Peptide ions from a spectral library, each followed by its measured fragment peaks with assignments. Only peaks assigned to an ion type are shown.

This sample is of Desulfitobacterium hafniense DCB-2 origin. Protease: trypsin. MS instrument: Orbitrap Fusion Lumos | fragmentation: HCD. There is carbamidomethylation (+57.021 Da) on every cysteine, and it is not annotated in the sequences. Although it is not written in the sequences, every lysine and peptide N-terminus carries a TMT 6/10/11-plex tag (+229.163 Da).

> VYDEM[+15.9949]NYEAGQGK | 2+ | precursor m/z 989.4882
<peaks>
pico 136.076 intens. 4 = Imm-Y
pico 230.171 intens. 100 = tag ion
pico 301.245 intens. 29 = a1
pico 329.240 intens. 27 = b1
pico 376.277 intens. 16 = y1
pico 433.299 intens. 19 = y2
pico 464.309 intens. 5 = a2
pico 492.303 intens. 8 = b2
pico 544.330 intens. 3 = y3-NH3
pico 561.358 intens. 7 = y3
pico 607.331 intens. 35 = b3
pico 618.379 intens. 21 = y4
pico 689.416 intens. 14 = y5
pico 708.379 intens. 9 = a4
pico 736.374 intens. 15 = b4
pico 818.459 intens. 10 = y6
pico 819.410 intens. 5 = b5-CH4SO
pico 933.453 intens. 9 = b6-CH4SO
pico 981.522 intens. 6 = y7
pico 1095.563 intens. 3 = y8
pico 1096.573 intens. 4 = y8 iso1
pico 1178.599 intens. 3 = y9-CH4SO
pico 1225.559 intens. 6 = b8-CH4SO
pico 1307.647 intens. 3 = y10-CH4SO
</peaks>
Probability correct: 99%